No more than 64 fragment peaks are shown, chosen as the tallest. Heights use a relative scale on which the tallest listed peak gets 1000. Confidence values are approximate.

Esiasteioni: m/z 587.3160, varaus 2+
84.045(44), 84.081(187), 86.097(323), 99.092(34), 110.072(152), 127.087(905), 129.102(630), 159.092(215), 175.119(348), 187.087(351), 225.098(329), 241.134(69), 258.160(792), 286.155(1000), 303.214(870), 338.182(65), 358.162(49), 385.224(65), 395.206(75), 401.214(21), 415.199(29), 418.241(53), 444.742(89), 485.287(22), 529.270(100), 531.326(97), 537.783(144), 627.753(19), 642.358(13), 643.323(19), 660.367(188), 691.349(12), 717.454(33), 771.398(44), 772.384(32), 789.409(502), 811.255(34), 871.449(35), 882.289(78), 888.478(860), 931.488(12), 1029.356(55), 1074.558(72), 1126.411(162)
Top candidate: VWVEEIDKR (confidence 50%); alternatively VWVEELDKR (confidence 50%)
I/L variants: identical fragment masses.
Precursor neutral mass: 1172.617 Da
Annotated peaks (best match):
- immonium E-18, 84.05
- immonium K-17, 84.08
- immonium L/I, 86.10
- immonium W, 159.09
- y1, 175.12
- a2, 258.16
- b2, 286.16
- y2, 303.21
- internal VEE, 358.16
- b3, 385.22
- y6^2, 395.21
- y3-17, 401.21
- internal WVE, 415.20
- y3, 418.24
- y7^2, 444.74
- y8-17^2, 529.27
- y4, 531.33
- y8^2, 537.78
- y5-18, 642.36
- y5, 660.37
- y6-18, 771.40
- y6-17, 772.38
- y6, 789.41
- y7-17, 871.45
- y7, 888.48
- y8, 1074.56

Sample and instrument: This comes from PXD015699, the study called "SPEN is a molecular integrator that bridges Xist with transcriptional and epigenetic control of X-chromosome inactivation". Species: Mus musculus. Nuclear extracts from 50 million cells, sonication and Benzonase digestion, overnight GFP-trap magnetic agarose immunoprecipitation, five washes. Sample conditions: material: nuclear extract; extract: GFP-trap immunoprecipitate. The proteins had been digested by trypsin. Mass spectrometer: Q Exactive HF-X. Fragmentation method: HCD.